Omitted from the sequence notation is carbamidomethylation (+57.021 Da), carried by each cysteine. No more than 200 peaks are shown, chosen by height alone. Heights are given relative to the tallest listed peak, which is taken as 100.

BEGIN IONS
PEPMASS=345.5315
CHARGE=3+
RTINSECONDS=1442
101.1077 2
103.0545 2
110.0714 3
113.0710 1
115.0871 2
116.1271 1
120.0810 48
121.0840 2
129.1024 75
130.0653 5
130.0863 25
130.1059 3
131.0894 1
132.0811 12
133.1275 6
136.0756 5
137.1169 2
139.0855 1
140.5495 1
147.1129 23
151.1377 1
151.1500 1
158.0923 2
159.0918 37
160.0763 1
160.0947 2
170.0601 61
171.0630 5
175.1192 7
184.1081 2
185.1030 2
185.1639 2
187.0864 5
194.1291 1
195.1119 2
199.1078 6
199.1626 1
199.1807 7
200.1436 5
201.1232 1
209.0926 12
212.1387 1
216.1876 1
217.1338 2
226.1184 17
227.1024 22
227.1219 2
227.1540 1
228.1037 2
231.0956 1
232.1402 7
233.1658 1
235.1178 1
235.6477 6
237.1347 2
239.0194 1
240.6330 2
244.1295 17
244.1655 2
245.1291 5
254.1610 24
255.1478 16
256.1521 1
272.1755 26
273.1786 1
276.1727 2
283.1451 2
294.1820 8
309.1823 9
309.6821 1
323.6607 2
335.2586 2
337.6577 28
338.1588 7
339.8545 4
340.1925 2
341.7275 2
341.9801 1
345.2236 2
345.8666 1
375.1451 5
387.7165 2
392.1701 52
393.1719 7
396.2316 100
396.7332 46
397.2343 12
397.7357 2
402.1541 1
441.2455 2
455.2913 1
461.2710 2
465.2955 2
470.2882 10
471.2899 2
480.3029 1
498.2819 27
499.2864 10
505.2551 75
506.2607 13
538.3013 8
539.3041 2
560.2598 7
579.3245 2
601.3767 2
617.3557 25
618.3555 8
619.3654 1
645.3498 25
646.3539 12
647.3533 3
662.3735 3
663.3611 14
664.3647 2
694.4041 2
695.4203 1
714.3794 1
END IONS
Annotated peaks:
  101.11 a1
  120.08 immonium F
  121.08 immonium F isotope
  129.10 y1-H2O
  130.09 y1-NH3
  130.11 y1-H2O isotope
  131.09 y1-NH3 isotope
  147.11 y1
  226.12 b2-H2O
  227.10 b2-NH3
  227.12 b2-H2O isotope
  228.10 b2-NH3 isotope
  232.14 y5(3+)
  240.63 b4-NH3(2+)
  244.13 b2
  276.17 y2-H2O
  294.18 y2
  339.85 parent-NH3(3+)
  340.19 parent-NH3(3+) isotope
  387.72 y6-NH3(2+)
  396.23 y6(2+)
  396.73 y6(2+) isotope
  397.23 y6(2+) 2nd isotope
  397.74 y6(2+) 3rd isotope
  441.25 y3
  498.28 internal-PRPF
  499.29 internal-PRPF isotope
  538.30 y4
  539.30 y4 isotope
  645.35 internal-PRPFF
  646.35 internal-PRPFF isotope
  647.35 internal-PRPFF 2nd isotope
  694.40 y5
Candidate sequences:
#1 KDPRPFFK (secure)
Mods: none
Formula: C50H75N13O11
Error: +1.7 ppm
Matched intensity: 46%
Backbone bonds with an ion: 6 of 7
From protein: NAD-dependent protein deacetylase sirtuin-1 (SIRT1, Q96EB6)
Protein positions: 304-311
Observed mass: 1033.573 Da
Residues whose order the peaks leave open: K1-D2

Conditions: The origin of the sample is Homo sapiens. Sample conditions: extract: whole proteome; method: triplex SILAC (light/medium/heavy), basic reversed-phase fractionation, Q Exactive; silac mix: light DMSO, medium lenalidomide 1 uM, heavy lenalidomide 10 uM; fraction: 05. Protease for the digest: trypsin. For these spectra the fragmentation method was HCD.